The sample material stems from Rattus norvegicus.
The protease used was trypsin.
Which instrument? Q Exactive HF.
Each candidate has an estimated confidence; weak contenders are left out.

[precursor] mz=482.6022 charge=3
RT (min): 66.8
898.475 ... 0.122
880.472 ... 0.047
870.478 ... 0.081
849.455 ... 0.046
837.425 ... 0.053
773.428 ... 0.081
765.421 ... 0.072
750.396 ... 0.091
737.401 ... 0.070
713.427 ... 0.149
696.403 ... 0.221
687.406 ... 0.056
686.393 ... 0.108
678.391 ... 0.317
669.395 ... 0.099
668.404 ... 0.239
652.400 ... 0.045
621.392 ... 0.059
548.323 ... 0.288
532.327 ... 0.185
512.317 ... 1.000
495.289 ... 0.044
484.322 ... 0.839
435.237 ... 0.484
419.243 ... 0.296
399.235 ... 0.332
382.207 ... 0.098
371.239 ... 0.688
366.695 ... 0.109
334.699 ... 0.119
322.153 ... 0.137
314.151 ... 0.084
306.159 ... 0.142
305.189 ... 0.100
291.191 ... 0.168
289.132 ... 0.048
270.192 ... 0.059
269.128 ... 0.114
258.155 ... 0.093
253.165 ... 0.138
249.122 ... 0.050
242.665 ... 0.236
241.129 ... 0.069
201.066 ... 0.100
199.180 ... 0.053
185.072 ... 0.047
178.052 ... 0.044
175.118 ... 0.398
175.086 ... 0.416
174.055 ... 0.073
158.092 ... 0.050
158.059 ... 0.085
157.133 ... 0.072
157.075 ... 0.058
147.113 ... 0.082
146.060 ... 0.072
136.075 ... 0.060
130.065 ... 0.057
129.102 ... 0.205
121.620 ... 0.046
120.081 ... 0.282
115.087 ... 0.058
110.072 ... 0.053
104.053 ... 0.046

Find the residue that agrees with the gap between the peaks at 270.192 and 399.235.
Spacing 129.043 -> glutamate (E), residue mass 129.043.

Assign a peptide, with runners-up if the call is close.
LRELPSW(+15.99)ILM(+15.99)R - highly likely

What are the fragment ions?
y1 +R = 175.118, y2 +M(+15.99) = 322.153, y3 +L = 435.237, y4 +I = 548.323, y5 +W(+15.99) = 750.396, y6 +S = 837.425, b2 +LR = 270.192, b3 +E = 399.235, b4 +L = 512.317, b5++ +P = 305.189, b6 +S = 696.403, b7 +W(+15.99) = 898.475, y1-NH3 = 158.092, y2-CH4SO = 258.155, y5-CH4SO = 686.393, y6-CH4SO = 773.428, b2-NH3 = 253.165, b3-NH3 = 382.207, b4-NH3 = 495.289, b6-H2O = 678.391, b7-H2O = 880.472, a3 = 371.239, a4 = 484.322, a6 = 668.404, a7 = 870.478, imm M = 104.053

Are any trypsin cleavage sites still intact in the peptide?
1, on the C-terminal side of R2.